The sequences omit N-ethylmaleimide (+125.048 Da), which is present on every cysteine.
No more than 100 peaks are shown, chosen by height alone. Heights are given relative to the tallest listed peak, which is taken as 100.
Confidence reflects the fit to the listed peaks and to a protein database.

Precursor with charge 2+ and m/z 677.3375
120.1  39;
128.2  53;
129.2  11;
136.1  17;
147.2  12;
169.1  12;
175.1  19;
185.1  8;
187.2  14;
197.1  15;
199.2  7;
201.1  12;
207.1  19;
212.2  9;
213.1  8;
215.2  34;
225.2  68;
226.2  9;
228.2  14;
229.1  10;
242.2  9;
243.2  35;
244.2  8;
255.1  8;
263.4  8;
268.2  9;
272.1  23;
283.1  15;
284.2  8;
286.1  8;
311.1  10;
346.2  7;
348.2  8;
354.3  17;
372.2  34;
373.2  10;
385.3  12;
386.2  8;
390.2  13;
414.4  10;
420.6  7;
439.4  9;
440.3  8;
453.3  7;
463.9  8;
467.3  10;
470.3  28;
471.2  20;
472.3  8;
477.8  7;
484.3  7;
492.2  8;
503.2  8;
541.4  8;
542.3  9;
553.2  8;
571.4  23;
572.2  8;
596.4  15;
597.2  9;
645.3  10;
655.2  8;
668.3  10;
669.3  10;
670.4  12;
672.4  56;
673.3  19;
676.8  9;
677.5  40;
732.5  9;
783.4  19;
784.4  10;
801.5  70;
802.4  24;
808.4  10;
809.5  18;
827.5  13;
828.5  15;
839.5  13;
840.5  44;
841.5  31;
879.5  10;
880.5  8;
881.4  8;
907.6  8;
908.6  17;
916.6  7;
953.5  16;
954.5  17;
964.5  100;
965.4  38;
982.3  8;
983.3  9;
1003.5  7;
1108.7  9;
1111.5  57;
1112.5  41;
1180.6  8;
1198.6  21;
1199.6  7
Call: (+42.01)-LSFYETGEIPR
Conf.: 85%
Alternatives: none close
Mods: acetylation on the N-terminus | Precursor mass error: -0.6 ppm | Explained intensity: 55% | Cleavages seen: 10 of 10 | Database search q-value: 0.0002 | Precursor neutral mass: 1352.660 Da | Order not shown by the fragments: none
Fragment assignments:
120.1,imm. F
128.2,a1
136.1,imm. Y
175.1,y1
215.2,a2
225.2,b2-18
243.2,b2
255.1,y2-17
272.1,y2
286.1,y5^2
372.2,b3-18
373.2,b3-18 M+1
385.3,y3
390.2,b3
553.2,b4
571.4,y5
572.2,y5 M+1
668.3,p-18^2
672.4,y6
673.3,y6 M+1
783.4,b6
784.4,b6 M+1
801.5,y7
802.4,y7 M+1
840.5,b7
964.5,y8
965.4,y8 M+1
1111.5,y9
1112.5,y9 M+1
1180.6,y10-18
1198.6,y10
1199.6,y10 M+1

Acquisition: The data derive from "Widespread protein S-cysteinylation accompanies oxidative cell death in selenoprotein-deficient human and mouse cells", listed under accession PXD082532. Species in the dataset: Homo sapiens and Mus musculus. Sample details: extract: in-gel tryptic digest. Digestion enzyme: trypsin. Fragmentation was carried out by HCD, with Orbitrap Fusion Lumos as the instrument. The fragment scans are low resolution (about ±0.5 m/z).